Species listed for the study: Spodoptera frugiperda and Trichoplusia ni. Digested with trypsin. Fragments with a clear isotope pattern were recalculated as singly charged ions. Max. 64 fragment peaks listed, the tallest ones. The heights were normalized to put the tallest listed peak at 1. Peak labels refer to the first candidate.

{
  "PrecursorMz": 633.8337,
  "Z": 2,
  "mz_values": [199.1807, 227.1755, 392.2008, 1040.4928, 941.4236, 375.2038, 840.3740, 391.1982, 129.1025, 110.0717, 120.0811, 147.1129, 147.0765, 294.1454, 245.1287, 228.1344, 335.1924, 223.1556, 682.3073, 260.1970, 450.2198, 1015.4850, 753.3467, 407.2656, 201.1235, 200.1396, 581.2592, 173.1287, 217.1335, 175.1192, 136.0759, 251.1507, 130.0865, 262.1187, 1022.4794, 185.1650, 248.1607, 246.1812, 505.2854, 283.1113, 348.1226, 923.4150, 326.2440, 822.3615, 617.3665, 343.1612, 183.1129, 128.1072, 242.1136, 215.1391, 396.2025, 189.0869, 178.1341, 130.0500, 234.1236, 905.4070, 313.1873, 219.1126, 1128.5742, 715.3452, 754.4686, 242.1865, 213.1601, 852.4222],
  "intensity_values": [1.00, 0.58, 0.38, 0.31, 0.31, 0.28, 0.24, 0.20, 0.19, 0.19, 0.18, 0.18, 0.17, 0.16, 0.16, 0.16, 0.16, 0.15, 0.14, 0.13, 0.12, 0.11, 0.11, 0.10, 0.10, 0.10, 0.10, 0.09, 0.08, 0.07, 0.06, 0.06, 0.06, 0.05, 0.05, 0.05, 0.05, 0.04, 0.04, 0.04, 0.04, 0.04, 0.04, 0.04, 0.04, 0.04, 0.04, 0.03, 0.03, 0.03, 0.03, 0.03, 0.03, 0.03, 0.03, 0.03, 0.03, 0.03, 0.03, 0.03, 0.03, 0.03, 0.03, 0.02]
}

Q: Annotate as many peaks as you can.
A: y_1 (147.1129); y_2 (248.1607); y_3 (335.1924); y_4 (450.2198); y_5 (581.2592); y_6 (682.3073); y_7 (753.3467); y_8 (840.3740); y_9 (941.4236); y_10 (1040.4928); b_2 (227.1755); b_3 (326.2440); y_1-H2O (129.1025); y_1-NH3 (130.0865); y_8-H2O (822.3615); y_9-H2O (923.4150); y_10-H2O (1022.4794); a_2 (199.1807); int VT-CO (173.1287); int VT-H2O (183.1129); int IV-CO (185.1650); int TS (189.0869); int VT (201.1235); int IV (213.1601); int TMD (348.1226)

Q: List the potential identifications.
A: LIVTSATMDSTK, probability 99%

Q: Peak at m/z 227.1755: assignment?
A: At m/z 227.1755: b_2, corresponding to the first 2 residues (LI), charge 1+.

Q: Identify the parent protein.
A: RNA helicase (LOC118272343, A0A9R0ESU6, Spodoptera frugiperda), residues 658 to 669 (other genes whose proteins hold it: 2).

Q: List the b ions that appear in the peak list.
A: b2 and b3.